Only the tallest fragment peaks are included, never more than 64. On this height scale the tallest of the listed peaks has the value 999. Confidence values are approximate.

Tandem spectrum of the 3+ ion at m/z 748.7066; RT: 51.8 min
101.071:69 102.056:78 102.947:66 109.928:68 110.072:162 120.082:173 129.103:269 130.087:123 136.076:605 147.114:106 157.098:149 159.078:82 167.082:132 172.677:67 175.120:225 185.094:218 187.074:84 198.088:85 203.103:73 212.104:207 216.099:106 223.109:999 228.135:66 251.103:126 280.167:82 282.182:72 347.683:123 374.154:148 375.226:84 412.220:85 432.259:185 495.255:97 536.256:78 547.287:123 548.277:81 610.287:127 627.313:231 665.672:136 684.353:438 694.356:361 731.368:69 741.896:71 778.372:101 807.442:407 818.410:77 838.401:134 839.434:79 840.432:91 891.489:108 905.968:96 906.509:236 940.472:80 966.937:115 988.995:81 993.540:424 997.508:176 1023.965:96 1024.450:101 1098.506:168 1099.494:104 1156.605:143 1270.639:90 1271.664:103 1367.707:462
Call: SYPSLNTNPNYSVIFDKER (confidence 99%)
PTMs: none
Chemical formula: C100H150N26O33
Theoretical neutral mass: 2243.0859 Da
Bonds covered: 12 of 18
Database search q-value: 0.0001
Organism: Saccharomyces cerevisiae
Peak assignments:
101.071 69 unknown
102.056 78 immonium E
102.947 66 unknown
109.928 68 unknown
110.072 162 unknown
120.082 173 immonium F
129.103 269 unknown
130.087 123 unknown
136.076 605 immonium Y
147.114 106 unknown
157.098 149 int PS-CO
159.078 82 unknown
167.082 132 int PS-H2O
172.677 67 unknown
175.120 225 y1+
185.094 218 int PS
187.074 84 unknown
198.088 85 int NT-H2O
203.103 73 unknown
212.104 207 int NP
216.099 106 int NT
223.109 999 a2+
228.135 66 int LN
251.103 126 b2+
280.167 82 unknown
282.182 72 unknown
347.683 123 y5++
374.154 148 unknown
375.226 84 unknown
412.220 85 int PSLN
432.259 185 y3+
495.255 97 unknown
536.256 78 unknown
547.287 123 y4+
548.277 81 b5+
610.287 127 unknown
627.313 231 y10-NH3++
665.672 136 unknown
684.353 438 y11++
694.356 361 y5+
731.368 69 unknown
741.896 71 unknown
778.372 101 unknown
807.442 407 y6+
818.410 77 unknown
838.401 134 unknown
839.434 79 unknown
840.432 91 unknown
891.489 108 unknown
905.968 96 unknown
906.509 236 y7+
940.472 80 y16-NH3++
966.937 115 unknown
988.995 81 y17-NH3++
993.540 424 y8+
997.508 176 y17++
1023.965 96 unknown
1024.450 101 unknown
1098.506 168 unknown
1099.494 104 unknown
1156.605 143 y9+
1270.639 90 y10+
1271.664 103 unknown
1367.707 462 y11+

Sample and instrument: The sample was obtained from Saccharomyces cerevisiae. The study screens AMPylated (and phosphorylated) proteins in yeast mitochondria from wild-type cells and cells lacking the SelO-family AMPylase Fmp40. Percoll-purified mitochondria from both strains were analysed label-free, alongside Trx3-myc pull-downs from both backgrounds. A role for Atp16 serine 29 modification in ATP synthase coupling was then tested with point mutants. Proteins were digested with trypsin. Fragmentation by HCD.